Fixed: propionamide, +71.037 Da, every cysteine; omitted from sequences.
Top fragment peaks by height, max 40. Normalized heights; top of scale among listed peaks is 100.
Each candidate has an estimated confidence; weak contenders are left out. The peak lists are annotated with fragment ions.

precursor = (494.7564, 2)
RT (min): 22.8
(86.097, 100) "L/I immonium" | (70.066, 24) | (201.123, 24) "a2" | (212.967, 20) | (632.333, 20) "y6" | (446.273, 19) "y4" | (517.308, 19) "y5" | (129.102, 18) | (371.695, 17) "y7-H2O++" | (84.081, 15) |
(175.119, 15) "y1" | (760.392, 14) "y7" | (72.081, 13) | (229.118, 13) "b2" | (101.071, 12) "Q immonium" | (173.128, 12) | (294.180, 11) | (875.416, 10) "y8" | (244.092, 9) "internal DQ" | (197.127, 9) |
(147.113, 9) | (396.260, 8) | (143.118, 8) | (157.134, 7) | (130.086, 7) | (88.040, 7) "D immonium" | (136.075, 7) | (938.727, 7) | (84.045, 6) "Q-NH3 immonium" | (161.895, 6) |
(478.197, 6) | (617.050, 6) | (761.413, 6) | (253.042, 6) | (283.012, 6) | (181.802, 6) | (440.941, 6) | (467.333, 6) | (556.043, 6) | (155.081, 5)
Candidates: {"LDQDAGTIR": 0.99}
Mods: none | Theoretical neutral mass: 987.4985 Da | Precursor mass error: -0.3 ppm | Bond coverage: 6 of 8 | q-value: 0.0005 | Protein's organism: Bos taurus | Residues the ladder does not order: G6-I8

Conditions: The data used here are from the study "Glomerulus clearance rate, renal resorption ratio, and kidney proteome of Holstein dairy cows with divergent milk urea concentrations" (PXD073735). Biological source: Bos taurus. Sample conditions: strain: German Holstein; material: kidney cortex and medulla; medium: total mixed ration, 15% crude protein. Enzymatic digestion was performed using trypsin. The instrument was Q Exactive HF.